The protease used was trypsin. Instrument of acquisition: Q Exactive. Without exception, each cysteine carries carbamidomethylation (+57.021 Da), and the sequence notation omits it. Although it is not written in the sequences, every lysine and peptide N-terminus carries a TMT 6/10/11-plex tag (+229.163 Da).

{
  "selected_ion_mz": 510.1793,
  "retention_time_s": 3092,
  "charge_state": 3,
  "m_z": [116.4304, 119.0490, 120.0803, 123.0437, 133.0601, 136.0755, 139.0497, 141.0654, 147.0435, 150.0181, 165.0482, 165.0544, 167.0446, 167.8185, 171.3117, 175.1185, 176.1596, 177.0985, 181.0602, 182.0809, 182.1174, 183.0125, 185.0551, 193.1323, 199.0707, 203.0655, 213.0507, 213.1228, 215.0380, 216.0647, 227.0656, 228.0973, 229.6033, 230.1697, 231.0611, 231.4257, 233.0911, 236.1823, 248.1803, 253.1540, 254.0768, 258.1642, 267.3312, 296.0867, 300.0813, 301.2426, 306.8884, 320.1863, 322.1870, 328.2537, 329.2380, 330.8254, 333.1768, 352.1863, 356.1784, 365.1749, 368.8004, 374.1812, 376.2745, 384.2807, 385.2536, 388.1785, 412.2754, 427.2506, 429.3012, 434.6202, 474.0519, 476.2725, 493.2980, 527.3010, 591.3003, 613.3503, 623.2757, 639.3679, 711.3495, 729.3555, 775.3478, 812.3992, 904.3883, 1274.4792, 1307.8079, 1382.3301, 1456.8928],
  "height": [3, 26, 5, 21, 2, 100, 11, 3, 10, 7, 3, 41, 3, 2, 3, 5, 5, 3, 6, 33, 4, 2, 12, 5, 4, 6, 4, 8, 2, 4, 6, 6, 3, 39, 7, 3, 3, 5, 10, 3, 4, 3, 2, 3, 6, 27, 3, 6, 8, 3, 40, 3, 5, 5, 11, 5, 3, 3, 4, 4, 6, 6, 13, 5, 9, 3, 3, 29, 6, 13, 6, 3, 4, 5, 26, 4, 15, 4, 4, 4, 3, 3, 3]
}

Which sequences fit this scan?
VM[+15.9949]DS[+79.9663]DEDDDY
P(correct): 99%

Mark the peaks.
mz,ion
182.08,y1
329.24,b1
476.27,b2
591.30,b3
412.28,b2-CH4SO
527.30,b3-CH4SO
775.35,b5-H3PO4
904.39,b6-H3PO4
301.24,a1
136.08,Y immonium
230.17,intact tag

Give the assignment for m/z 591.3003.
m/z 591.3003 corresponds to b3, i.e. the first 3 residues (VMD), charge 1+.

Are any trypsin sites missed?
Zero missed sites.

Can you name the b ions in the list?
b1, b2 and b3.